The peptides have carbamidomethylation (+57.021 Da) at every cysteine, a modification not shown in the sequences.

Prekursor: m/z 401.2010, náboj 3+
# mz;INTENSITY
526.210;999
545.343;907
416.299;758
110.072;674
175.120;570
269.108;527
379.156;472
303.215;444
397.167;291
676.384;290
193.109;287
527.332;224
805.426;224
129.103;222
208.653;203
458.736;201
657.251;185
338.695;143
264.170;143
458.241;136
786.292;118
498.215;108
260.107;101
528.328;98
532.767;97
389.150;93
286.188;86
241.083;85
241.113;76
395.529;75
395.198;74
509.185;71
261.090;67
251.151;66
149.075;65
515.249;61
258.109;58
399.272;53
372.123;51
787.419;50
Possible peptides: {"HMQEMELKR": "confident"}
Molecular formula: C49H84N16O15S2 | Protein: RalBP1-associated Eps domain-containing protein 1 (REPS1, Q96D71) | Residues: 464-472 | Order not shown by the fragments: none
Matched peaks: 175.12 y1+ | 303.22 y2+ | 416.30 y3+ | 208.65 y3++ | 545.34 y4+ | 676.38 y5+ | 338.70 y5++ | 805.43 y6+ | 532.77 y8++ | 269.11 b2+ | 397.17 b3+ | 526.21 b4+ | 657.25 b5+ | 786.29 b6+ | 286.19 y2-NH3+ | 399.27 y3-NH3+ | 527.33 y4-H2O+ | 264.17 y4-H2O++ | 787.42 y6-H2O+ | 458.24 y7-H2O++ | 458.74 y7-NH3++ | 379.16 b3-H2O+ | 509.19 b4-NH3+ | 241.11 a2+ | 498.22 a4+ | 395.20 prec-H2O+++ | 395.53 prec-NH3+++ | 258.11 int(QE) | 260.11 int(MQ) | 261.09 int(EM) | 389.15 int(MQE) | 110.07 imm. H

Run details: The sample comes from Homo sapiens. For these spectra the fragmentation method was HCD.